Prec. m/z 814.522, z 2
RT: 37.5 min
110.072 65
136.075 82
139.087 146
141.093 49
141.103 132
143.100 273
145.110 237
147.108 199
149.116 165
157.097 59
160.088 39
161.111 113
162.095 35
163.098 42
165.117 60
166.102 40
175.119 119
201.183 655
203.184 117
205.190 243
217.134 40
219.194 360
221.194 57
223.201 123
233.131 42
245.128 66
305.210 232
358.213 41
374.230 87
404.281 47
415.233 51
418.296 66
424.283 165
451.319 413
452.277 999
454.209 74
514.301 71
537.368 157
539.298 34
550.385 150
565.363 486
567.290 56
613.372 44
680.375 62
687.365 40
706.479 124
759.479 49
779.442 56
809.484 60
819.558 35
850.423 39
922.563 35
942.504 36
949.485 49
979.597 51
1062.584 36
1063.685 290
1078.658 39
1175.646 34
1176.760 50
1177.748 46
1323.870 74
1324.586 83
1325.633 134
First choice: [+304.2054]-FIPFIGVVK[+304.2054], 99%
PTMs: an iTRAQ 8-plex tag on the N-terminus and an iTRAQ 8-plex tag on K9; Chemical formula: C67[13C]14H130N16[15N]2O16; Theoretical neutral mass: 1627.0323 Da; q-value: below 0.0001; From protein: Phosphofurin acidic cluster sorting protein 1 (A0A3Q1FJM6); Taxon: Acanthochromis polyacanthus; Stretches of unproven order: P3-F4
Annotation:
110.072 65 unknown
136.075 82 unknown
139.087 146 unknown
141.093 49 unknown
141.103 132 unknown
143.100 273 unknown
145.110 237 unknown
147.108 199 unknown
149.116 165 unknown
157.097 59 unknown
160.088 39 unknown
161.111 113 unknown
162.095 35 unknown
163.098 42 unknown
165.117 60 unknown
166.102 40 unknown
175.119 119 unknown
201.183 655 unknown
203.184 117 unknown
205.190 243 unknown
217.134 40 unknown
219.194 360 unknown
221.194 57 unknown
223.201 123 unknown
233.131 42 unknown
245.128 66 unknown
305.210 232 whole tag
358.213 41 int IPF
374.230 87 unknown
404.281 47 unknown
415.233 51 int PFIG
418.296 66 unknown
424.283 165 a1
451.319 413 y1
452.277 999 b1
454.209 74 unknown
514.301 71 int PFIGV
537.368 157 a2
539.298 34 unknown
550.385 150 y2
565.363 486 b2
567.290 56 unknown
613.372 44 int PFIGVV
680.375 62 unknown
687.365 40 unknown
706.479 124 y4
759.479 49 unknown
779.442 56 unknown
809.484 60 b4
819.558 35 y5
850.423 39 unknown
922.563 35 b5
942.504 36 unknown
949.485 49 unknown
979.597 51 b6
1062.584 36 unknown
1063.685 290 y7
1078.658 39 b7
1175.646 34 unknown
1176.760 50 y8
1177.748 46 b8
1323.870 74 unknown
1324.586 83 unknown
1325.633 134 unknown

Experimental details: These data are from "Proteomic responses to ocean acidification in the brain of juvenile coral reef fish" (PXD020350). In terms of species, the sample is from Acanthochromis polyacanthus. Peptides were produced with trypsin as the protease. The mass spectrometer was Q Exactive HF.